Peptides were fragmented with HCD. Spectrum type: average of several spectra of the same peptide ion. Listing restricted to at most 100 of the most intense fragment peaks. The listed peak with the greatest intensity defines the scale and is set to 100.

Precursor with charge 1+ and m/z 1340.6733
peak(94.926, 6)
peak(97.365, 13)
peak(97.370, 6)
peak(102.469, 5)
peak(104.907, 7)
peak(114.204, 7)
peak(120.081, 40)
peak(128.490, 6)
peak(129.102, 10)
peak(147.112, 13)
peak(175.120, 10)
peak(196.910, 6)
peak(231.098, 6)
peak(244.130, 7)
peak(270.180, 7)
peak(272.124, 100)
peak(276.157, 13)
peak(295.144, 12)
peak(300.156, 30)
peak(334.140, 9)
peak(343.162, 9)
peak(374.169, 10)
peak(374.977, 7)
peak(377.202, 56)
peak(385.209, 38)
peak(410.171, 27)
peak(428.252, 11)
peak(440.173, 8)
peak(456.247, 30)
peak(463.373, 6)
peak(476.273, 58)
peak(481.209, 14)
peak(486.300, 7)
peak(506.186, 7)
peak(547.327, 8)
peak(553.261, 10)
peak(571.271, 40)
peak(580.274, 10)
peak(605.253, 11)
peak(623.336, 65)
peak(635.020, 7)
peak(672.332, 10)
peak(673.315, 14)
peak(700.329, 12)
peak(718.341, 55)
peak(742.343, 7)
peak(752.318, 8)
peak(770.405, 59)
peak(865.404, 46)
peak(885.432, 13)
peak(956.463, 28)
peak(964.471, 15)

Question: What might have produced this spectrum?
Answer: DGVIADFFVTEK, 99%

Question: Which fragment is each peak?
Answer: 147.11 y1, 276.16 y2, 377.20 y3, 476.27 y4, 623.34 y5, 770.41 y6, 885.43 y7, 956.46 y8, 272.12 b3, 385.21 b4, 456.25 b5, 571.27 b6, 718.34 b7, 865.40 b8, 964.47 b9, 129.10 y1-H2O, 553.26 b6-H2O, 700.33 b7-H2O, 244.13 a3, 428.25 a5, 231.10 internal TE, 270.18 internal GVI, 295.14 internal FF, 300.16 internal IAD, 334.14 internal ADF, 410.17 internal DFF, 481.21 internal ADFF, 120.08 imm. F

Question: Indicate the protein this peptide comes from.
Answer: Cell shape-determining protein MreB (mreB, P0A9X4), residues 78 to 89.

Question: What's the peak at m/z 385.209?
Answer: At m/z 385.209 the ion is b4, which denotes the first 4 residues (DGVI), charge 1+.

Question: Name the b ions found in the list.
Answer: b3, b4, b5, b6, b7, b8 and b9.